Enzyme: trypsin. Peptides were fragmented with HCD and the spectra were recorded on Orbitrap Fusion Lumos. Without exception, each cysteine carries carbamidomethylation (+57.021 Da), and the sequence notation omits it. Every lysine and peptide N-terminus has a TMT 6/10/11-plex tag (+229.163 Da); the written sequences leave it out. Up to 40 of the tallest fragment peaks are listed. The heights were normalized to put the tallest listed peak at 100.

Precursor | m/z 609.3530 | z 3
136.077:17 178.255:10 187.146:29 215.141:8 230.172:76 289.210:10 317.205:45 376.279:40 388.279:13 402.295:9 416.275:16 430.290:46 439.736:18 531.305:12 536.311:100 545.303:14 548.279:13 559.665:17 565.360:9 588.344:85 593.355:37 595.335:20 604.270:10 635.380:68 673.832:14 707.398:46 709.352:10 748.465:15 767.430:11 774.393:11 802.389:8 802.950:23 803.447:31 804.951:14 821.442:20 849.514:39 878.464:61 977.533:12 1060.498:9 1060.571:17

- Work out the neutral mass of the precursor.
  1825.037 Da. Working: subtract the proton mass 1.00728 from the m/z, then multiply by 3.

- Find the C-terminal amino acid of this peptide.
  It is lysine (K).

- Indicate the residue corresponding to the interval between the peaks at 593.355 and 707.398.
  The peaks are 114.043 apart, matching asparagine (N) with residue mass 114.043.

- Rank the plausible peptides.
  SLYNNGVTIVCK (99%)

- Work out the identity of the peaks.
  m/z 136.077: immonium Y
m/z 187.146: internal TI-28
m/z 215.141: internal TI
m/z 230.172: cleaved tag
m/z 289.210: a1
m/z 317.205: b1
m/z 376.279: y1
m/z 402.295: a2
m/z 430.290: b2
m/z 536.311: y2
m/z 565.360: a3
m/z 593.355: b3
m/z 635.380: y3
m/z 707.398: b4
m/z 748.465: y4
m/z 821.442: b5
m/z 849.514: y5
m/z 878.464: b6
m/z 977.533: b7
m/z 1060.571: b8-18